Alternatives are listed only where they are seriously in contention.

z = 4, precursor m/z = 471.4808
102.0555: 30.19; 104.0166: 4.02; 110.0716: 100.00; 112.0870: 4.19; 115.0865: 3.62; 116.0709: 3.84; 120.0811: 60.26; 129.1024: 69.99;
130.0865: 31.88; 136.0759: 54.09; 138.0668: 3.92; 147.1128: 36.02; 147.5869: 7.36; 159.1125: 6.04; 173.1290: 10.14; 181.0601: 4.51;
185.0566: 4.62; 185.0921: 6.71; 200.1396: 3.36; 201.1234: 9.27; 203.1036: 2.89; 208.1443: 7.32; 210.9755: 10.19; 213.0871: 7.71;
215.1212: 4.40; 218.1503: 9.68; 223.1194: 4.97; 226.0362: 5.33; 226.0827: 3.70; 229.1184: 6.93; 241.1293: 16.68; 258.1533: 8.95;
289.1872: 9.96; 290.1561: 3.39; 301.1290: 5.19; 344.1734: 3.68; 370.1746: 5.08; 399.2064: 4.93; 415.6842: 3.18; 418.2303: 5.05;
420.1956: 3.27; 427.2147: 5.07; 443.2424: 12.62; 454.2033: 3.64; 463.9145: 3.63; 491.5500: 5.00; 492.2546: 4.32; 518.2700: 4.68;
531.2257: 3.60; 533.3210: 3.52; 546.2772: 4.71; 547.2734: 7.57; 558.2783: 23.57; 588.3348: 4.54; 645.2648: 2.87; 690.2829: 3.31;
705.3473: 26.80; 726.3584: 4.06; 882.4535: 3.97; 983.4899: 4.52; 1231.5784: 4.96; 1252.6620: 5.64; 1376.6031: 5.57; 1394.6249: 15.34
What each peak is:
147.1128,y1 +K
218.1503,y2 +A
289.1872,y3 +A
418.2303,y4 +E
547.2734,y5 +E
1252.6620,y11
463.9145,y12+++ +H
518.2700,y13+++ +Y
129.1024,y1-H2O
130.0865,y1-NH3
200.1396,y2-H2O
201.1234,y2-NH3
185.0566,b2-NH3
102.0555,imm E
110.0716,imm H
112.0870,imm R-NH3
136.0759,imm Y
Sequence: NSEYHALRHEVEEAAK
Reliability: firm, 99%
Alternatives: none
Modifications: none
Calculated mass: 1881.8969 Da
Mass error: -1.5 ppm
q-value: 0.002
From protein: Flavohemoprotein (hmp, P49852)
Protein positions: 298-313
Measured neutral mass: 1881.894 Da
Order not fixed by the main ion series: N1-E3, A6-V11

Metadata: Species: Bacillus subtilis subsp. subtilis str. 168. The sample: strain: 168. Protein digestion was performed with trypsin. What were the spectra measured on? Q Exactive.